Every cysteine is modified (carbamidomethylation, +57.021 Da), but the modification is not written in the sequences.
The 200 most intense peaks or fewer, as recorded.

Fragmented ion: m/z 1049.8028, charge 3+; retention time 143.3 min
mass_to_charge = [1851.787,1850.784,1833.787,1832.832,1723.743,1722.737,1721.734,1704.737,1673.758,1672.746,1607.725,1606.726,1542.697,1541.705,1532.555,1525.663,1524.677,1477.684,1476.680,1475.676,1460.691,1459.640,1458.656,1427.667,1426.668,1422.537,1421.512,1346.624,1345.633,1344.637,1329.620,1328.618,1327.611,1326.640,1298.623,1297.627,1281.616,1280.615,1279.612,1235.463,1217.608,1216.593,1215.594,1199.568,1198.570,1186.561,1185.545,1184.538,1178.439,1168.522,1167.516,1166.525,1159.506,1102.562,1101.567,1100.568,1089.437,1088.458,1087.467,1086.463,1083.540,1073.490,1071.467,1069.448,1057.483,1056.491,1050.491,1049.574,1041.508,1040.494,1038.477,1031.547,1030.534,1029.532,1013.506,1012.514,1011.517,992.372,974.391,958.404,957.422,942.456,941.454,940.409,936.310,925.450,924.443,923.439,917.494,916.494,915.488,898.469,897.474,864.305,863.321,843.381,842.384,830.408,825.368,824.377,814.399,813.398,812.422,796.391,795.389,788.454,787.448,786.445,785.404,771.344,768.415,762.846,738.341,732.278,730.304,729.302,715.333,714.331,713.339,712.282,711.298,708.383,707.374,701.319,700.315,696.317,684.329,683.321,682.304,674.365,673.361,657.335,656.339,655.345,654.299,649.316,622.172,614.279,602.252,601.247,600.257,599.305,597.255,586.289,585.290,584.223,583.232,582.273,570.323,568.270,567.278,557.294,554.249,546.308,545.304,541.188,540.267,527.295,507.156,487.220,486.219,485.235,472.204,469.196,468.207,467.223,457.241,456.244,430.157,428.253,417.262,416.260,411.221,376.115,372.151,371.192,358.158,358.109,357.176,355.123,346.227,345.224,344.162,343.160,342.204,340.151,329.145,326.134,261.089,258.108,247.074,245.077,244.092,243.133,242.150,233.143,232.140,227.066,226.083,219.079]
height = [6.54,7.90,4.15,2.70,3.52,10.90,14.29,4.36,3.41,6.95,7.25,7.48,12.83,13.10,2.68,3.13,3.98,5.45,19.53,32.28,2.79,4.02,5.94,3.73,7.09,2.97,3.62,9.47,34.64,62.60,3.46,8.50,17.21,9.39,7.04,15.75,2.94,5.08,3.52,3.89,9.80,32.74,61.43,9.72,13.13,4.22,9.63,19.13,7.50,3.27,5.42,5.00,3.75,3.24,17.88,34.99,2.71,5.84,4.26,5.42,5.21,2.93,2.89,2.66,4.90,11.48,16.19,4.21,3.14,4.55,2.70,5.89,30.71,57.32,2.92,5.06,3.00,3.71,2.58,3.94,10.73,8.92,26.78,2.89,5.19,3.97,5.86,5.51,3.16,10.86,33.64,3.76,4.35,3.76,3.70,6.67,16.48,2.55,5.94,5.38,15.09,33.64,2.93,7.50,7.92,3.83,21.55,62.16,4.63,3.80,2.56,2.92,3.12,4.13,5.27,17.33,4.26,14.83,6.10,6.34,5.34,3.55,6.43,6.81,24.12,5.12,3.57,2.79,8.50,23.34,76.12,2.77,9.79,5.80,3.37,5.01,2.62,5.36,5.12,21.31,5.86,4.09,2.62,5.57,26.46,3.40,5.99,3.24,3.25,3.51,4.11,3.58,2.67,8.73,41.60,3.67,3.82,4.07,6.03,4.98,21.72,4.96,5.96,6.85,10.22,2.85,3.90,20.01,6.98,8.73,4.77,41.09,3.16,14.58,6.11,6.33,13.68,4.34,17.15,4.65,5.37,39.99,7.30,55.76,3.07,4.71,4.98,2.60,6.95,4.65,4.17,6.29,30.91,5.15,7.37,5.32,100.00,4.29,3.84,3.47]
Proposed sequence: VDQIEDLQDQLEDMMEDANEIQEALGR
Certainty: confident, 99%
PTMs: none
Formula: C128H207N35O53S2
Calculated mass: 3146.4020 Da
Matched intensity: 79%
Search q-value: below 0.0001
Order not fixed by the main ion series: D2-Q3, G26-R27
Peak identities: 232.140 [y2], 345.224 [y3], 416.260 [y4], 545.304 [y5], 673.361 [y6], 786.445 [y7], 915.488 [y8], 1029.532 [y9], 1100.568 [y10], 1215.594 [y11], 1344.637 [y12], 1475.676 [y13], 738.341 [y13^2], 1606.726 [y14], 1721.734 [y15], 1850.784 [y16], 1524.677 [y26^2], 343.160 [b3], 456.244 [b4], 585.290 [b5], 700.315 [b6], 813.398 [b7], 941.454 [b8], 1056.491 [b9], 1184.538 [b10], 1297.627 [b11], 1426.668 [b12], 1541.705 [b13], 1672.746 [b14], 527.295 [y5-H2O], 655.345 [y6-H2O], 656.339 [y6-NH3], 897.474 [y8-H2O], 1011.517 [y9-H2O], 1012.514 [y9-NH3], 1083.540 [y10-NH3], 1198.570 [y11-NH3], 1327.611 [y12-NH3], 1458.656 [y13-NH3], 1159.506 [y20-NH3^2], 326.134 [b3-NH3], 567.278 [b5-H2O], 682.304 [b6-H2O], 795.389 [b7-H2O], 923.439 [b8-H2O], 1038.477 [b9-H2O], 1166.525 [b10-H2O], 1167.516 [b10-NH3], 1279.612 [b11-H2O], 428.253 [a4], 557.294 [a5], 785.404 [a7], 219.079 [internal DM-CO], 227.066 [internal ED-H2O], 242.150 [internal QI], 243.133 [internal IE], 244.092 [internal DQ], 245.077 [internal ED], 247.074 [internal DM], 258.108 [internal QE], 261.089 [internal ME], 329.145 [internal QEA], 340.151 [internal IED-H2O], 357.176 [internal DQI], 358.109 [internal EDM-H2O], 358.158 [internal IED], 371.192 [internal QIE], 372.151 [internal QDQ], 376.115 [internal EDM], 430.157 [internal EDAN], 472.204 [internal DLQD], 485.235 [internal LQDQ], 486.219 [internal DQIE], 507.156 [internal EDMM], 233.143 [y2 13C], 344.162 [b3 13C], 346.227 [y3 13C], 417.262 [y4 13C], 487.220 [internal DQIE 13C], 546.308 [y5 13C], 586.289 [b5 13C], 674.365 [y6 13C], 701.319 [b6 13C], 787.448 [y7 13C], 788.454 [y7 13C2], 796.391 [b7-H2O 13C], 814.399 [b7 13C], 916.494 [y8 13C], 917.494 [y8 13C2], 924.443 [b8-H2O 13C], 925.450 [b8-H2O 13C2], 942.456 [b8 13C], 1030.534 [y9 13C], 1101.567 [y10 13C], 1102.562 [y10 13C2], 1168.522 [b10-NH3 13C], 1185.545 [b10 13C], 1199.568 [y11-NH3 13C], 1216.593 [y11 13C], 1280.615 [b11-H2O 13C], 1281.616 [b11-H2O 13C2], 1298.623 [b11 13C], 1328.618 [y12-NH3 13C], 1329.620 [y12-NH3 13C2], 1345.633 [y12 13C], 1427.667 [b12 13C], 1476.680 [y13 13C], 1477.684 [y13 13C2], 1542.697 [b13 13C], 1607.725 [y14 13C], 1673.758 [b14 13C], 1722.737 [y15 13C], 1723.743 [y15 13C2], 1851.787 [y16 13C]

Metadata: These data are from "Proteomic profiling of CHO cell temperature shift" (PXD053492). Species of origin: Cricetulus griseus. Proteins were cut into peptides with trypsin. Instrument used: Orbitrap Eclipse. Fragmentation used: HCD.